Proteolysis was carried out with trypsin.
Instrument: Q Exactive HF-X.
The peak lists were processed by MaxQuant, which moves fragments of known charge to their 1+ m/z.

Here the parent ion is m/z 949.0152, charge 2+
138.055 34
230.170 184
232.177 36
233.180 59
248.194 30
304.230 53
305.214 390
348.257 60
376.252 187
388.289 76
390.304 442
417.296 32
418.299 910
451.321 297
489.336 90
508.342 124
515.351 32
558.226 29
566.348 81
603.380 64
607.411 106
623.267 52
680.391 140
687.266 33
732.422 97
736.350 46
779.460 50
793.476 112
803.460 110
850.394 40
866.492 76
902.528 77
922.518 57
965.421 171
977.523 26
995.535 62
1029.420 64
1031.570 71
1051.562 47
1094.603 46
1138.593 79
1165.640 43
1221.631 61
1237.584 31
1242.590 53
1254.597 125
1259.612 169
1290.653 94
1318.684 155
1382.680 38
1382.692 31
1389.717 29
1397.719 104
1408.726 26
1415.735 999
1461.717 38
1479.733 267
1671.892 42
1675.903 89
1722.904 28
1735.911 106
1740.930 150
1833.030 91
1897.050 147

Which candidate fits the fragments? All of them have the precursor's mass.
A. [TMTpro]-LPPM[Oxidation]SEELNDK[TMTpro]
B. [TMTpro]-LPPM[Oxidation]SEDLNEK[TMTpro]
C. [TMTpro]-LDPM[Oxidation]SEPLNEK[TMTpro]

A, peptide [TMTpro]-LPPM[Oxidation]SEELNDK[TMTpro].

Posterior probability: 99%
Labelled peaks:
* 1415.735 = y10-CH4SO+
* 418.299 = b1+
* 390.304 = a1+
* 305.214 = intact tag
* 451.321 = y1+
* 1479.733 = y10+
* 1318.684 = y9-CH4SO+
* 680.391 = y3+
* 793.476 = y4+
* 566.348 = y2+
* 1138.593 = y7+
* 1221.631 = y8-CH4SO+
* 922.518 = y5+
* 1051.562 = y6+
* 1382.680 = y9+
* 1461.717 = y10-H2O+
* 687.266 = int PPM[Oxidation]SEE
* 515.351 = b2+
* 558.226 = int PPM[Oxidation]SE